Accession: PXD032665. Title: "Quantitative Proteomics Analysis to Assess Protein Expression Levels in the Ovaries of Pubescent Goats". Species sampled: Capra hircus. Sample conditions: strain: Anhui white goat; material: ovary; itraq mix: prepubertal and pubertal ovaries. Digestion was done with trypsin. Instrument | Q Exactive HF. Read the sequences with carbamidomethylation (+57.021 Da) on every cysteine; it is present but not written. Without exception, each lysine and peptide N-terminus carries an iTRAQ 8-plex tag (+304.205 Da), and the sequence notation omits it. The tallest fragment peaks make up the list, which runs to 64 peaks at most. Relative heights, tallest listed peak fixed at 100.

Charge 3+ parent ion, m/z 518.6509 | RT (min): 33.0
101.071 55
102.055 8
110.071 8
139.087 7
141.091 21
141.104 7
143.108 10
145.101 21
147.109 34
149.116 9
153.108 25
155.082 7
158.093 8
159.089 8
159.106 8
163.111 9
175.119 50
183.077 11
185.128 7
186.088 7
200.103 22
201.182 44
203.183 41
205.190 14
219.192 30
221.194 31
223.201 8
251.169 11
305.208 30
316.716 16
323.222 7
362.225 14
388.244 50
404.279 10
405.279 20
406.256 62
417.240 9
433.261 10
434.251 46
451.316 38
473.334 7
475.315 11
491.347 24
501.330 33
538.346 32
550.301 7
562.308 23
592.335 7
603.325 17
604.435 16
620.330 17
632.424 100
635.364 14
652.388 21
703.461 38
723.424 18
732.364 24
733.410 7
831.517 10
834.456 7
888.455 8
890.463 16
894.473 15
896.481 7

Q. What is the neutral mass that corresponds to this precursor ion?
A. The neutral mass is 1552.931 Da, from (m/z − 1.00728) × 3.

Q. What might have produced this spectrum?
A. TLLAQANSK
Confidence: confident, 99%

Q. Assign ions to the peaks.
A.
632.42	b3
406.26	b1
101.07	immonium Q
451.32	y1
703.46	b4
501.33	b2-H2O
538.35	y2
305.21	tag ion
491.35	a2
652.39	y3
723.42	y4
604.44	a3
635.36	y3-NH3
831.52	b5
417.24	y5-H2O 2+
834.46	y5-NH3